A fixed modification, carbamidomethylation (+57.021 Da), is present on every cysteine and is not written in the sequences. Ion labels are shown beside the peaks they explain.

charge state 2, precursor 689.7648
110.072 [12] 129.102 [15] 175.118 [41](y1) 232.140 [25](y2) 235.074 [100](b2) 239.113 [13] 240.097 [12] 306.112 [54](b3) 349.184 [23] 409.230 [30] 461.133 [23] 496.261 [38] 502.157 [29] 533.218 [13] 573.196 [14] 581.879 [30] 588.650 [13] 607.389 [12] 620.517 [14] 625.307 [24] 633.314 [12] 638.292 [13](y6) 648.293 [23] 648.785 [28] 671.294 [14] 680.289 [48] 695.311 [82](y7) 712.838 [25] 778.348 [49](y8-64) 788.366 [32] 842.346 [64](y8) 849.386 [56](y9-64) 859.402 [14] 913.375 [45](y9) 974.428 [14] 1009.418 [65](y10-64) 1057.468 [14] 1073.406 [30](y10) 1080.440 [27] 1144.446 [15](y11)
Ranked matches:
#1 M[Oxidation]SACAM[Oxidation]GSSTMGR (confidence 0.99)
Modified residues: oxidation on M1 and oxidation on M6
Formula: C49H87N17O21S4
Theoretical neutral mass: 1377.5145 Da
Mass error: +0.4 ppm
Intensity explained: 53%
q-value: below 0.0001
Protein: Lamina-associated polypeptide 2, isoforms alpha/zeta (Tmpo, Q61033)
Organism: Mus musculus

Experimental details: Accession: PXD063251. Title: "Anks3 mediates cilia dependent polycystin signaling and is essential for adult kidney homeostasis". The sample was prepared from Mus musculus. Sample conditions: strain: Pkd1 flox/flox; Pax8rtTA; TetOCre; material: primary kidney cell culture; extract: anti-Anks3 immunoprecipitate, 75 kDa gel band. Protease: trypsin. Mass spectrometer used: Q Exactive Plus.